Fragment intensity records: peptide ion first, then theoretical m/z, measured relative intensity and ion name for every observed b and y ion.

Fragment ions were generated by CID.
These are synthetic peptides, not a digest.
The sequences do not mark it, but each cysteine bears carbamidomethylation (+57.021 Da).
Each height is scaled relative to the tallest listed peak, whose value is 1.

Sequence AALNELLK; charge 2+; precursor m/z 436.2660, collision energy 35
143.081 / 0.17 <b2>
147.113 / 0.09 <y1>
256.166 / 0.07 <b3>
260.197 / 0.09 <y2>
308.687 / 0.01 <y5++>
365.229 / 0.39 <y6++>
370.208 / 0.03 <b4>
373.281 / 0.04 <y3>
400.747 / 0.10 <y7++>
499.251 / 0.01 <b5>
502.324 / 0.06 <y4>
612.335 / 0.06 <b6>
616.366 / 0.43 <y5>
725.419 / 0.11 <b7>
729.451 / 1.00 <y6>
800.488 / 0.06 <y7>

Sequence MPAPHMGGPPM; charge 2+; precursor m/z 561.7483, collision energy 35
229.101 / 0.05 <b2>
247.111 / 0.26 <y2>
300.138 / 0.21 <b3>
333.149 / 0.01 <b6++>
344.164 / 0.40 <y3>
363.657 / 0.01 <y7++>
390.170 / 0.03 <b8++>
397.190 / 0.06 <b4>
401.185 / 0.09 <y4>
412.183 / 0.04 <y8++>
438.696 / 0.37 <b9++>
447.702 / 0.14 <y9++>
458.207 / 0.12 <y5>
487.223 / 0.46 <b10++>
496.228 / 1.00 <y10++>
534.249 / 0.30 <b5>
589.247 / 0.18 <y6>
665.290 / 0.22 <b6>
722.311 / 0.07 <b7>
726.306 / 0.03 <y7>
779.333 / 0.30 <b8>
823.359 / 0.32 <y8>
876.385 / 0.28 <b9>
894.396 / 0.21 <y9>
973.438 / 0.01 <b10>
991.449 / 0.26 <y10>

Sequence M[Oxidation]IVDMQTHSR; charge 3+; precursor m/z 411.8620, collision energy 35
175.119 / 0.01 <y1>
200.109 / 0.01 <y3++>
250.632 / 0.03 <y4++>
261.127 / 0.07 <b2>
262.151 / 0.03 <y2>
314.662 / 0.02 <y5++>
360.195 / 0.04 <b3>
380.182 / 0.12 <y6++>
399.210 / 0.02 <y3>
437.695 / 0.16 <y7++>
475.222 / 0.03 <b4>
487.230 / 1.00 <y8++>
500.258 / 0.04 <y4>
530.234 / 0.01 <b9++>
543.772 / 0.09 <y9++>
606.263 / 0.01 <b5>
628.316 / 0.01 <y5>
734.321 / 0.01 <b6>
759.357 / 0.01 <y6>
874.384 / 0.01 <y7>

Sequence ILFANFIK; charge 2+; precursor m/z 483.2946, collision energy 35
147.113 / 0.01 <y1>
227.175 / 0.27 <b2>
260.197 / 0.01 <y2>
261.158 / 0.01 <y4++>
370.211 / 0.04 <y6++>
374.244 / 0.03 <b3>
407.265 / 0.01 <y3>
426.753 / 0.01 <y7++>
445.281 / 0.01 <b4>
521.308 / 0.03 <y4>
559.324 / 0.01 <b5>
592.345 / 0.08 <y5>
706.392 / 0.01 <b6>
739.414 / 1.00 <y6>
819.476 / 0.02 <b7>
852.498 / 0.04 <y7>

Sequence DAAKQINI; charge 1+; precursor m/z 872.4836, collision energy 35
246.145 / 0.01 <y2>
258.108 / 0.01 <b3>
359.229 / 0.01 <y3>
386.203 / 0.09 <b4>
487.287 / 0.07 <y4>
514.262 / 0.29 <b5>
615.382 / 0.22 <y5>
627.346 / 1.00 <b6>
686.420 / 0.19 <y6>
741.389 / 0.55 <b7>
757.457 / 0.29 <y7>

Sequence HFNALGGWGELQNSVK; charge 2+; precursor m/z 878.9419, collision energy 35
246.181 / 0.01 <y2>
285.135 / 0.19 <b2>
333.213 / 0.05 <y3>
399.178 / 0.06 <b3>
437.735 / 0.01 <y8++>
442.214 / 0.02 <b8++>
447.256 / 0.09 <y4>
470.215 / 0.16 <b4>
530.775 / 0.01 <y9++>
535.246 / 0.01 <b10++>
559.285 / 0.01 <y10++>
575.315 / 0.08 <y5>
583.299 / 0.39 <b5>
587.796 / 0.01 <y11++>
591.788 / 0.01 <b11++>
640.320 / 0.15 <b6>
644.338 / 0.01 <y12++>
688.399 / 0.22 <y6>
697.342 / 0.10 <b7>
712.839 / 0.03 <b13++>
756.355 / 0.07 <b14++>
805.889 / 0.03 <b15++>
810.412 / 0.08 <y15++>
817.441 / 0.07 <y7>
874.463 / 0.01 <y8>
883.421 / 0.05 <b8>
940.442 / 0.06 <b9>
1060.542 / 0.19 <y9>
1069.485 / 0.19 <b10>
1117.564 / 0.29 <y10>
1174.585 / 1.00 <y11>
1182.569 / 0.15 <b11>
1287.669 / 0.31 <y12>
1310.628 / 0.13 <b12>
1358.706 / 0.26 <y13>
1424.671 / 0.06 <b13>
1472.749 / 0.57 <y14>
1511.703 / 0.03 <b14>
1610.771 / 0.07 <b15>
1619.818 / 0.07 <y15>

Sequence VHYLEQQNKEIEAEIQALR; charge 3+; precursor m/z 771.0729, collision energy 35
237.135 / 0.34 <b2>
244.153 / 0.02 <y4++>
257.145 / 0.01 <b4++>
288.203 / 0.10 <y2>
359.240 / 0.17 <y3>
365.216 / 0.01 <y6++>
385.695 / 0.01 <b6++>
400.198 / 0.40 <b3>
465.256 / 0.03 <y8++>
487.299 / 0.46 <y4>
513.282 / 0.11 <b4>
570.793 / 0.06 <b9++>
586.320 / 0.01 <y10++>
600.383 / 0.68 <y5>
635.315 / 1.00 <b10++>
642.325 / 0.28 <b5>
650.367 / 0.09 <y11++>
691.857 / 0.68 <b11++>
707.388 / 0.22 <y12++>
729.425 / 0.65 <y6>
756.378 / 0.83 <b12++>
791.897 / 0.53 <b13++>
800.462 / 0.81 <y7>
835.447 / 0.21 <y14++>
856.418 / 0.85 <b14++>
898.442 / 0.18 <b7>
899.968 / 0.36 <y15++>
912.960 / 0.35 <b15++>
929.505 / 0.99 <y8>
956.510 / 0.92 <y16++>
976.989 / 0.16 <b16++>
1012.485 / 0.51 <b8>
1012.508 / 0.51 <b17++>
1042.589 / 0.52 <y9>
1106.572 / 0.02 <y18++>
1140.580 / 0.08 <b9>
1171.632 / 0.23 <y10>
1269.622 / 0.04 <b10>
1299.727 / 0.02 <y11>
1382.706 / 0.06 <b11>
1413.770 / 0.02 <y12>
1511.749 / 0.01 <b12>
1541.828 / 0.01 <y13>
1582.786 / 0.01 <b13>
1669.887 / 0.01 <y14>
1711.829 / 0.01 <b14>

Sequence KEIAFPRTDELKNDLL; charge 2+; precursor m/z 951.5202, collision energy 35
360.213 / 0.01 <y3>
371.229 / 0.02 <b3>
442.266 / 0.03 <b4>
472.272 / 0.01 <b8++>
474.256 / 0.01 <y4>
480.256 / 0.01 <y8++>
589.334 / 0.09 <b5>
594.306 / 0.01 <b10++>
602.351 / 0.06 <y5>
650.848 / 0.01 <b11++>
657.357 / 0.03 <y11++>
686.387 / 0.01 <b6>
714.896 / 0.08 <b12++>
715.435 / 0.13 <y6>
730.891 / 0.01 <y12++>
766.409 / 0.02 <y13++>
771.917 / 0.05 <b13++>
822.951 / 0.18 <y14++>
829.431 / 0.58 <b14++>
842.488 / 0.02 <b7>
844.477 / 0.09 <y7>
885.973 / 1.00 <b15++>
887.473 / 0.27 <y15++>
943.536 / 0.10 <b8>
959.504 / 0.01 <y8>
1058.563 / 0.21 <b9>
1060.552 / 0.04 <y9>
1187.605 / 0.10 <b10>
1216.653 / 0.02 <y10>
1300.690 / 0.10 <b11>
1313.706 / 0.21 <y11>
1428.785 / 0.08 <b12>
1460.774 / 0.05 <y12>
1531.812 / 0.04 <y13>
1542.828 / 0.01 <b13>
1644.896 / 0.02 <y14>
1657.854 / 0.01 <b14>
1773.938 / 0.01 <y15>

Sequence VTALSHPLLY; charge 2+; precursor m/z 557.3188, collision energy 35
182.081 / 0.30 <y1>
201.123 / 0.21 <b2>
272.160 / 0.05 <b3>
295.165 / 0.29 <y2>
305.171 / 0.01 <b6++>
321.684 / 0.01 <y5++>
353.698 / 0.01 <b7++>
385.245 / 0.12 <b4>
408.249 / 0.01 <y3>
410.240 / 0.09 <b8++>
421.742 / 0.01 <y7++>
457.261 / 0.22 <y8++>
466.782 / 0.48 <b9++>
472.277 / 0.04 <b5>
505.302 / 0.34 <y4>
507.785 / 0.08 <y9++>
609.336 / 0.27 <b6>
642.361 / 0.13 <y5>
706.388 / 0.01 <b7>
729.393 / 0.55 <y6>
819.472 / 0.49 <b8>
842.477 / 0.34 <y7>
913.514 / 0.91 <y8>
932.556 / 1.00 <b9>
1014.562 / 0.10 <y9>

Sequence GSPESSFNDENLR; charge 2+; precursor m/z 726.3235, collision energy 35
242.114 / 0.01 <b3>
288.203 / 0.01 <y2>
371.156 / 0.01 <b4>
402.246 / 0.02 <y3>
454.217 / 0.01 <y7++>
458.188 / 0.02 <b5>
531.289 / 0.03 <y4>
541.249 / 0.01 <y9++>
545.220 / 0.02 <b6>
605.770 / 0.01 <y10++>
646.315 / 0.05 <y5>
654.297 / 1.00 <y11++>
692.289 / 0.02 <b7>
697.813 / 0.04 <y12++>
760.358 / 0.08 <y6>
806.332 / 0.01 <b8>
907.427 / 0.09 <y7>
921.358 / 0.01 <b9>
994.459 / 0.09 <y8>
1050.401 / 0.01 <b10>
1081.491 / 0.11 <y9>
1164.444 / 0.01 <b11>
1210.533 / 0.01 <y10>
1277.528 / 0.01 <b12>
1307.586 / 0.01 <y11>

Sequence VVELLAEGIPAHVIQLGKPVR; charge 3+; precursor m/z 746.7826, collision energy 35
274.187 / 0.01 <y2>
328.187 / 0.04 <b3>
335.224 / 0.01 <y6++>
371.240 / 0.03 <y3>
399.253 / 0.01 <y7++>
441.271 / 0.06 <b4>
499.335 / 0.01 <y4>
505.329 / 0.01 <y9++>
554.355 / 0.08 <b5>
556.357 / 0.03 <y5>
573.859 / 0.02 <y10++>
609.378 / 0.02 <y11++>
615.348 / 0.01 <b12++>
625.392 / 0.08 <b6>
657.904 / 0.61 <y12++>
664.882 / 0.01 <b13++>
669.441 / 0.02 <y6>
714.446 / 0.12 <y13++>
721.424 / 0.01 <b14++>
742.957 / 0.01 <y14++>
754.435 / 0.03 <b7>
785.454 / 0.01 <b15++>
797.499 / 0.02 <y7>
807.478 / 0.48 <y15++>
811.456 / 0.06 <b8>
842.996 / 1.00 <y16++>
870.506 / 0.01 <b17++>
899.539 / 0.38 <y17++>
910.583 / 0.03 <y8>
924.540 / 0.06 <b9>
934.554 / 0.01 <b18++>
956.081 / 0.16 <y18++>
983.080 / 0.01 <b19++>
1009.652 / 0.02 <y9>
1020.602 / 0.20 <y19++>
1021.593 / 0.03 <b10>
1032.614 / 0.01 <b20++>
1070.136 / 0.01 <y20++>
1092.630 / 0.01 <b11>
1146.711 / 0.01 <y10>
1217.748 / 0.01 <y11>
1229.689 / 0.01 <b12>
1314.800 / 0.01 <y12>
1328.757 / 0.01 <b13>
1427.885 / 0.01 <y13>
1441.841 / 0.01 <b14>
1569.900 / 0.01 <b15>

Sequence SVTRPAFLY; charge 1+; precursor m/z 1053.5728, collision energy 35
295.165 / 0.01 <y2>
442.234 / 0.02 <y3>
444.257 / 0.45 <b4>
513.271 / 0.02 <y4>
541.309 / 0.03 <b5>
610.324 / 0.30 <y5>
612.346 / 0.07 <b6>
759.415 / 0.24 <b7>
766.425 / 0.07 <y6>
867.472 / 0.08 <y7>
872.499 / 1.00 <b8>
966.541 / 0.03 <y8>

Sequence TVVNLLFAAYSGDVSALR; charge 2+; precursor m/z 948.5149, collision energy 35
288.203 / 0.05 <y2>
300.192 / 0.01 <b3>
359.240 / 0.13 <y3>
414.235 / 0.01 <b4>
446.272 / 0.35 <y4>
484.246 / 0.01 <y9++>
527.319 / 0.05 <b5>
545.341 / 0.14 <y5>
555.283 / 0.01 <y11++>
628.817 / 0.01 <y12++>
640.403 / 0.09 <b6>
660.367 / 0.22 <y6>
685.359 / 0.01 <y13++>
717.389 / 0.99 <y7>
787.471 / 0.11 <b7>
798.923 / 0.02 <y15++>
804.421 / 0.91 <y8>
848.457 / 0.02 <y16++>
858.508 / 0.16 <b8>
897.991 / 0.01 <y17++>
929.545 / 0.33 <b9>
967.484 / 1.00 <y9>
1038.521 / 0.70 <y10>
1092.609 / 0.32 <b10>
1109.559 / 0.59 <y11>
1179.641 / 0.38 <b11>
1236.662 / 0.04 <b12>
1256.627 / 0.57 <y12>
1351.689 / 0.08 <b13>
1369.711 / 0.19 <y13>
1450.758 / 0.24 <b14>
1482.795 / 0.06 <y14>
1537.790 / 0.14 <b15>
1596.838 / 0.02 <y15>
1608.827 / 0.05 <b16>
1695.906 / 0.01 <y16>
1721.911 / 0.07 <b17>